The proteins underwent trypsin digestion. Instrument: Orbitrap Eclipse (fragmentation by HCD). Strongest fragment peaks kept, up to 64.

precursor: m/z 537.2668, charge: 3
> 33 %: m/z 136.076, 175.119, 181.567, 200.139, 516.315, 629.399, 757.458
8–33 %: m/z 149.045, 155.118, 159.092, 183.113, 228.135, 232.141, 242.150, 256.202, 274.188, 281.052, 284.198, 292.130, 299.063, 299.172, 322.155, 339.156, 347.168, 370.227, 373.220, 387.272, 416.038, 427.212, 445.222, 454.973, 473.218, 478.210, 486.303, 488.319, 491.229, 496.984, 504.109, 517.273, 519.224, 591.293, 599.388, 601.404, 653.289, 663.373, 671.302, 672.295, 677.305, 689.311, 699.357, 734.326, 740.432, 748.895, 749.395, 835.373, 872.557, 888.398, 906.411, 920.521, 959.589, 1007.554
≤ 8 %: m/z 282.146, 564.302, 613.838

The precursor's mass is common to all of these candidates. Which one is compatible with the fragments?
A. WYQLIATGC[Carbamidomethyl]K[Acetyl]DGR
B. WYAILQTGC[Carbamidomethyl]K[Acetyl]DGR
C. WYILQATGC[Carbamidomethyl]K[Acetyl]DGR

Selected: A, WYQLIATGC[Carbamidomethyl]K[Acetyl]DGR.

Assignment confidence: confident
What each peak is:
* 136.076 = immonium Y
* 175.119 = y1
* 734.326 = y6
* 517.273 = y4
* 232.141 = y2
* 906.411 = y8
* 677.305 = y5
* 835.373 = y7
* 591.293 = b4
* 478.210 = b3
* 322.155 = a2
* 159.092 = immonium W
* 347.168 = y3
* 339.156 = y5^2
* 888.398 = y8-H2O